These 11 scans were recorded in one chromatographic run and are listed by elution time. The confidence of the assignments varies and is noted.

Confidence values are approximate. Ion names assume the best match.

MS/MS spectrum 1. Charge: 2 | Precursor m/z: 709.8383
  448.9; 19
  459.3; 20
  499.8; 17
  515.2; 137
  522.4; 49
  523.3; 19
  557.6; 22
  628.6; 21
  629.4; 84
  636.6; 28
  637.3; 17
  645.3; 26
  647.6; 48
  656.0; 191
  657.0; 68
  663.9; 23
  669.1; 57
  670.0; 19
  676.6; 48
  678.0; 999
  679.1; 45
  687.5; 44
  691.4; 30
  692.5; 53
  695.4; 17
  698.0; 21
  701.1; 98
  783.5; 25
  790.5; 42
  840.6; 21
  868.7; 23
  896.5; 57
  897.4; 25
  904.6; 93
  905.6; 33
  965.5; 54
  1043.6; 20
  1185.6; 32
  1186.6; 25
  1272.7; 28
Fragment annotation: {"b(4)": 515.2, "b(5)": 629.4, "precursor-H2O^2": 701.1, "b(7)": 783.5, "y(8)": 790.5, "b(8)": 896.5, "b(8)+i": 897.4, "y(9)": 904.6, "y(9)+i": 905.6, "b(9)": 1043.6, "b(11)": 1185.6, "b(11)+i": 1186.6, "b(12)": 1272.7}
Candidates, best first:
1. (+57.02)-GREDNPGIM(+15.99)AASK [possible]
2. GRED(+57.02)NPGIM(+15.99)AASK [unlikely]
3. GRE(+57.02)DNPGIM(+15.99)AASK [unlikely]
The peaks do not settle the modification site.

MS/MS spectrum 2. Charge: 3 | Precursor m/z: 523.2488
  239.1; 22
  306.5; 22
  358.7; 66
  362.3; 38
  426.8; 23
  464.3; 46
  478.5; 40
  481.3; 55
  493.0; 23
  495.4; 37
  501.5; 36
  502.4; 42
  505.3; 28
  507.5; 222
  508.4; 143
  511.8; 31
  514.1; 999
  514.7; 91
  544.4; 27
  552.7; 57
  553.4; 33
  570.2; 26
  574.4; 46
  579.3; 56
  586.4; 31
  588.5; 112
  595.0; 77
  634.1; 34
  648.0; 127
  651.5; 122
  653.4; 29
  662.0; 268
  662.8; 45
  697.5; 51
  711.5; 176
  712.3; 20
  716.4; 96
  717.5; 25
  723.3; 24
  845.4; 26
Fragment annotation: {"y(6)^2": 358.7, "b(6)^2": 362.3, "b(7)^2": 426.8, "y(4)": 464.3, "b(4)": 481.3, "b(8)^2": 495.4, "b(9)^2": 552.7, "y(5)": 579.3, "b(10)^2": 588.5, "b(11)^2": 662.0, "b(12)^2": 711.5, "y(6)": 716.4, "y(6)+i": 717.5, "b(6)": 723.3, "y(7)": 845.4}
Candidates, best first:
1. M(+15.99)HIT(-18.01)NQEHDAFVK [likely]

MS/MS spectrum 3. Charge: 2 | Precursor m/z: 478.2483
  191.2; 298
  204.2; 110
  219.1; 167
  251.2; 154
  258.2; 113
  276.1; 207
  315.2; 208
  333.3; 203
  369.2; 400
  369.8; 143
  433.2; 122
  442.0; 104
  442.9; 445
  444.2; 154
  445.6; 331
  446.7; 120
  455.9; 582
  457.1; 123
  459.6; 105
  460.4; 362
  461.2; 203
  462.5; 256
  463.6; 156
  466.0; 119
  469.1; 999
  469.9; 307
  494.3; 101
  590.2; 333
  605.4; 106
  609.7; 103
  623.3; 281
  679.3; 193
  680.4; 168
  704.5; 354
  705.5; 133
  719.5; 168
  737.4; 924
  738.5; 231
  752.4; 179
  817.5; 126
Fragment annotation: -
Candidates, best first: no reliable match

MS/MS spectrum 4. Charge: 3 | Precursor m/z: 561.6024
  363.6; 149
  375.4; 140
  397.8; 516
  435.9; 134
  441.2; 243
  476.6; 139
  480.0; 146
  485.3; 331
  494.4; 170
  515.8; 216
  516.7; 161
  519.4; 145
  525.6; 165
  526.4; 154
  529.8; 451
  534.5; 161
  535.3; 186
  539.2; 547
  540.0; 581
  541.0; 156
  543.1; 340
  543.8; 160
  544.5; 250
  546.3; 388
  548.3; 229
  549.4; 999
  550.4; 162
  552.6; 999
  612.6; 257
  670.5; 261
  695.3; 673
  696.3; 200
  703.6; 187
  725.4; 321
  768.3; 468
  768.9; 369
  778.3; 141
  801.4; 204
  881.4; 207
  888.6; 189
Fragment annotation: {"y(7)^2": 397.8, "b(8)-H2O^2": 435.9, "y(8)^2": 441.2, "b(9)-H2O^2": 485.3, "b(9)^2": 494.4, "y(5)": 548.3, "b(6)": 670.5, "y(6)": 695.3, "y(6)+i": 696.3, "b(14)^2": 768.3, "b(7)": 801.4, "y(8)": 881.4, "b(8)": 888.6}
Candidates, best first:
1. KQNGELMSVM(+15.99)SQGEK picked at isotope +1 [confident]
PTMs: oxidation on M10
Elemental formula: C67H116N20O26S2
From protein: Alkylhydroperoxidase AhpD family protein (NWMN_2371, A0A0H3KIR5)
Species: Staphylococcus aureus
Order not fixed by the main ion series: K1-L6, S11-E14

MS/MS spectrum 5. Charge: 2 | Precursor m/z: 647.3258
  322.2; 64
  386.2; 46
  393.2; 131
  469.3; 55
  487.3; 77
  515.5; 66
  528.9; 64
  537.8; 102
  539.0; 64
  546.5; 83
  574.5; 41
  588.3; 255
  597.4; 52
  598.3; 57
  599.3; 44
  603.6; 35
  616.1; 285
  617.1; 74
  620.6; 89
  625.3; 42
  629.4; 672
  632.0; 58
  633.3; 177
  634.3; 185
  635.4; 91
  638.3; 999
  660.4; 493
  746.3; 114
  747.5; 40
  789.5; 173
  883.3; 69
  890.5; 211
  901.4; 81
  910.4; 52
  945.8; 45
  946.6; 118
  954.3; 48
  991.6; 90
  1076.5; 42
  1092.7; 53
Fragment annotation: {"y(2)": 322.2, "b(4)-H2O": 386.2, "y(3)": 393.2, "b(5)-H2O": 487.3, "y(10)-H2O^2": 537.8, "b(6)": 634.3, "b(6)+i": 635.4, "precursor-H2O^2": 638.3, "y(6)": 660.4, "y(7)": 789.5, "y(8)": 890.5, "b(9)": 901.4, "y(9)": 991.6, "y(10)": 1092.7}
Candidates, best first:
1. (+57.02)-SGTTTEPAVAFR [possible]

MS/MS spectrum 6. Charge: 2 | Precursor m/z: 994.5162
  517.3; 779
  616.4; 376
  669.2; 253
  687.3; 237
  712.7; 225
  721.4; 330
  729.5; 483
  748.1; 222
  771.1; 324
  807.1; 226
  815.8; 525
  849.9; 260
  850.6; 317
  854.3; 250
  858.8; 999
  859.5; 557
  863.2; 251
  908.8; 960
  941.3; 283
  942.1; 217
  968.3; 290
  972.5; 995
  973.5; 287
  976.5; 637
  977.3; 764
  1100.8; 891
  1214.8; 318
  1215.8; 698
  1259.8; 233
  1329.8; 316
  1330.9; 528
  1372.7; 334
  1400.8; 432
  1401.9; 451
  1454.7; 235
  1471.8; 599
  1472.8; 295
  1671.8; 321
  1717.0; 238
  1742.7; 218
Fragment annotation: {"y(5)": 517.3, "y(6)": 616.4, "b(13)^2": 687.3, "y(7)-NH3": 712.7, "y(7)": 729.5, "y(15)^2": 815.8, "y(8) or y(16)^2": 858.8, "b(17)-H2O^2": 863.2, "y(17)^2": 908.8, "y(9)": 972.5, "y(9)+i": 973.5, "y(10)": 1100.8, "y(11)": 1215.8, "b(12)": 1259.8, "y(12)": 1330.9, "b(13)": 1372.7, "y(13)": 1401.9, "b(14)-NH3": 1454.7, "b(14)": 1471.8, "b(14)+i": 1472.8, "b(16)": 1671.8, "y(16)": 1717.0, "b(17)": 1742.7}
Candidates, best first:
1. TAVSNNADN(+0.98)KNELVSLAVK [unlikely]
2. TAVSNN(+0.98)ADNKNELVSLAVK [unlikely]
3. TAVSN(+0.98)NADNKNELVSLAVK [unlikely]
4. TAVSNNADNKN(+0.98)ELVSLAVK [unlikely]
The peaks do not settle the modification site.
From protein: Small ribosomal subunit protein bS20 (rpsT, A6QHC8)
Species: Staphylococcus aureus

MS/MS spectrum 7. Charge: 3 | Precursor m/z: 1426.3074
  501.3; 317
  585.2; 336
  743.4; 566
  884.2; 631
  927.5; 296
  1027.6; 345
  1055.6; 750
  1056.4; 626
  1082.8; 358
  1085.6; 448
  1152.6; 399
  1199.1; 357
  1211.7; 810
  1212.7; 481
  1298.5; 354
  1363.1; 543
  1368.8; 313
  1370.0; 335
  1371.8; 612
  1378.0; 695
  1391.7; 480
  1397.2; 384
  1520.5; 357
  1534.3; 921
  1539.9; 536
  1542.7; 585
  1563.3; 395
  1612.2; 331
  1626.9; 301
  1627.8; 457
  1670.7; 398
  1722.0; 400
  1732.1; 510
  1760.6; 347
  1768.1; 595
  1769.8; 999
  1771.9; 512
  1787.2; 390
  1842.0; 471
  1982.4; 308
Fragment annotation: {"y(15)^2": 884.2, "b(9)": 927.5, "b(10)": 1055.6, "b(10)+i": 1056.4, "y(10)": 1152.6, "b(12)": 1211.7, "b(12)+i": 1212.7, "b(13)": 1298.5, "y(24)^2": 1368.8, "b(29)^2": 1563.3, "y(29)^2": 1612.2, "b(16) or b(31)^2": 1670.7, "b(17)": 1769.8}
Candidates, best first:
1. M(+15.99)ADAILE(-18.01)GQQGVSNEEVAAEQNIDLDEKEKSEETEATEE [unlikely]
2. M(+15.99)AD(-18.01)AILEGQQGVSNEEVAAEQNIDLDEKEKSEETEATEE [unlikely]
The peaks do not settle the modification site.

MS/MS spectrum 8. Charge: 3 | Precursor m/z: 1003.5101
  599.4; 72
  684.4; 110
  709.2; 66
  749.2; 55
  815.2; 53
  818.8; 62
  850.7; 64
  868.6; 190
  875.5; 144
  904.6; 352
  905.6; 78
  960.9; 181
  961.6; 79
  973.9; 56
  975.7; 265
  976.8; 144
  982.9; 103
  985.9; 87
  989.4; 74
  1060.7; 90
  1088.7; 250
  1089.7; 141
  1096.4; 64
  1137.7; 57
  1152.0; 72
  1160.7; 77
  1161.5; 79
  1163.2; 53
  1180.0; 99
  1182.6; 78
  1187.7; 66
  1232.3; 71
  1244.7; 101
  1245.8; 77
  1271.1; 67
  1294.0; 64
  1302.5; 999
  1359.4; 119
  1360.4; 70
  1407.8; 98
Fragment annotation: {"y(6)": 684.4, "y(25)^3": 868.6, "y(8)": 904.6, "y(8)+i": 905.6, "b(18)^2": 960.9, "y(9) or y(18)^2": 975.7, "y(20)^2": 1060.7, "y(10)": 1088.7, "y(10)+i": 1089.7, "y(21)^2": 1096.4, "y(22)^2": 1160.7, "b(22)^2": 1163.2, "y(12)": 1244.7, "y(12)+i": 1245.8, "y(25)^2 or b(12)": 1302.5}
Candidates, best first:
1. EYIPSVEAGLKDAM(+15.99)EN(+0.98)GVLAGYPLIDVK [possible]

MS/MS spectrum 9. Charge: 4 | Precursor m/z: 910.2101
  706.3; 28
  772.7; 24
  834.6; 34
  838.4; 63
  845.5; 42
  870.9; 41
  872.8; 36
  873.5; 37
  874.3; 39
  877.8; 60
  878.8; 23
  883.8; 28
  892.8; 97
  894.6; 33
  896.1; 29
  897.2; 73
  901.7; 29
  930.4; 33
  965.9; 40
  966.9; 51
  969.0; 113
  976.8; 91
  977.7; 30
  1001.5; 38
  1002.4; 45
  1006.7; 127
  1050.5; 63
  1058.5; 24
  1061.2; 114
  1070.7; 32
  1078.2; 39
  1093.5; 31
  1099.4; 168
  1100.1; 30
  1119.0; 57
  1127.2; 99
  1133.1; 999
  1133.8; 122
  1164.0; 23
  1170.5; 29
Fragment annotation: {"y(23)^3": 892.8, "y(25)^3": 969.0, "y(18)^2": 976.8, "b(16)^2 or y(26)^3": 1006.7, "y(19)^2": 1050.5, "y(27)^3": 1061.2, "y(10)": 1070.7, "y(28)^3": 1099.4, "b(29)^3 or y(29)-H2O^3": 1127.2, "y(29)^3": 1133.1}
Candidates, best first:
1. LQTDYIDLYYIHFPDNN(+0.98)TPKDQAVAALQELK [unlikely]
2. LQTDYIDLYYIHFPDN(+0.98)NTPKDQAVAALQELK [unlikely]
3. LQTDYIDLYYIHFPDNNTPKDQ(+0.98)AVAALQELK [unlikely]
4. LQTDYIDLYYIHFPDNNTPKDQAVAALQELK picked at isotope +1 [unlikely]

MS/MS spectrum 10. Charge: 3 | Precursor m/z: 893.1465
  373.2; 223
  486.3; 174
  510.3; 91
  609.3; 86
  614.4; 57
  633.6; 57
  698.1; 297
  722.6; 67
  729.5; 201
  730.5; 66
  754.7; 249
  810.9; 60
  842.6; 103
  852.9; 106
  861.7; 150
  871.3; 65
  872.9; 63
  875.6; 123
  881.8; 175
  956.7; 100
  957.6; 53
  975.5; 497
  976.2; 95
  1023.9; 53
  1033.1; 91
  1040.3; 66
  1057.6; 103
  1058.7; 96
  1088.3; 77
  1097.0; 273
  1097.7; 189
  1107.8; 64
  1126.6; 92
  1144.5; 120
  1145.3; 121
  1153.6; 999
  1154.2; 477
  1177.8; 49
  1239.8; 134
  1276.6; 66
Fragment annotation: {"y(3)": 373.2, "y(4)": 486.3, "b(11)^2 or y(12)-H2O^2": 698.1, "y(6)": 729.5, "b(12)^2": 754.7, "b(13)^2": 810.9, "y(7)": 842.6, "b(14)^2": 861.7, "b(7)": 875.6, "y(8)": 956.7, "y(8)+i": 957.6, "b(16)^2": 975.5, "y(9)": 1057.6, "b(18)^2": 1097.0, "b(19)-H2O^2": 1144.5, "b(19)^2": 1153.6}
Candidates, best first:
1. (+57.02)-YILGQDKYQVELLTNLDQLPTR [unlikely]
2. YILGQDK(+57.02)YQVELLTNLDQLPTR [unlikely]
3. YILGQD(+57.02)KYQVELLTNLDQLPTR [unlikely]
The peaks do not settle the modification site.

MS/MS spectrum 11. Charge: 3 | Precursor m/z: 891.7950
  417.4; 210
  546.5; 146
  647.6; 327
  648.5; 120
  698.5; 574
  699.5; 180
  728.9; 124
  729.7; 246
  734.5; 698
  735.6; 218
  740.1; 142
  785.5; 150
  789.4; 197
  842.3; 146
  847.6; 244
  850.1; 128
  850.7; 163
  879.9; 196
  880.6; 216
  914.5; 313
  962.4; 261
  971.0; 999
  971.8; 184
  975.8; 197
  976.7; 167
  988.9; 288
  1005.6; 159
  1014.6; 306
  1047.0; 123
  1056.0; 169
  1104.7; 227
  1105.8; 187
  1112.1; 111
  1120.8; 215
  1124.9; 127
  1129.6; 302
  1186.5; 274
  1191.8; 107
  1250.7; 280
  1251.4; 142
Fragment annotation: {"y(3)": 417.4, "y(4)": 546.5, "y(5)": 647.6, "y(5)+i": 648.5, "b(6)": 698.5, "b(6)+i": 699.5, "b(13)^2": 728.9, "y(6)": 734.5, "y(6)+i": 735.6, "y(12)^2": 740.1, "b(14)^2": 785.5, "y(7)": 847.6, "b(15)^2": 850.1, "y(15)-H2O^2": 880.6, "b(16)^2": 914.5, "b(17)^2": 971.0, "y(17)^2": 988.9, "y(9)": 1104.7, "y(9)+i": 1105.8}
Candidates, best first:
1. (+57.02)-VKNGLEPTEVANFLEQLSTEIER [possible]
2. VK(+57.02)NGLEPTEVANFLEQLSTEIER [unlikely]
3. VKNGLE(+57.02)PTEVANFLEQLSTEIER [unlikely]
The peaks do not settle the modification site.

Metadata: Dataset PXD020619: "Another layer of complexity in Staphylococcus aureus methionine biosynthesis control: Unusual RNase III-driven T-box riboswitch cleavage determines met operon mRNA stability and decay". Species of origin: Staphylococcus aureus subsp. aureus str. Newman. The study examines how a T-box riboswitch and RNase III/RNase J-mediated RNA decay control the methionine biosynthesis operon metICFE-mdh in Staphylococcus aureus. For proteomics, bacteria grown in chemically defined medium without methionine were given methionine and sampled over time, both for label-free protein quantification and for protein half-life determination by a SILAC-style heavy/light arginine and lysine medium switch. The sample: strain: Newman; material: cells; medium: chemically defined medium without methionine; treatment: methionine addition after methionine deprivation; dose: 10 mM methionine; time: 60 min after methionine addition; method: Orbitrap Elite, label-free. The digestion used trypsin. Fragmentation mode: CID. Fragment m/z values are accurate only to about 0.5.